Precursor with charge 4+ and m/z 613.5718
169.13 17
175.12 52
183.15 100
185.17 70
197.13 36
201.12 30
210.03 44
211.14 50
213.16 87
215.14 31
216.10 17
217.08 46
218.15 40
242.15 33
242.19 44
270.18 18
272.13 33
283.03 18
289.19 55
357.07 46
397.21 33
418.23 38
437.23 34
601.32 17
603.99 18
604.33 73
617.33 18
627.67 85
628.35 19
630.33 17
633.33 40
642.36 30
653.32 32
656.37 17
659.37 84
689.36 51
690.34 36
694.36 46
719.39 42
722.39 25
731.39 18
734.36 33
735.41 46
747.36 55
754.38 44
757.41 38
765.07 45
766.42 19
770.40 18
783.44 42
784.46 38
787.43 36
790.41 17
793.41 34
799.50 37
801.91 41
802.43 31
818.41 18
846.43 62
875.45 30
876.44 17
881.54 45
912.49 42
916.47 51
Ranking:
  GTPILM[+15.9949]KDINEHGIEQGLAEAAK (90%)
Mods: oxidation on M6
Molecular formula: C105H175N29O36S
Monoisotopic mass: 2450.2475 Da
Bond coverage: 8 of 22
Order not shown by the fragments: G1-T2, P3-D8, I9-I14, G17-A19, A22-K23
What each peak is:
218.15	y2
289.19	y3
418.23	y4
659.37	y7
787.43	y8
916.47	y9
790.41	y15²⁺
765.07	y21³⁺
201.12	y2-NH3
770.40	y8-NH3

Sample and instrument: Cleaved with trypsin. MS instrument: Q Exactive HF | fragmentation: HCD.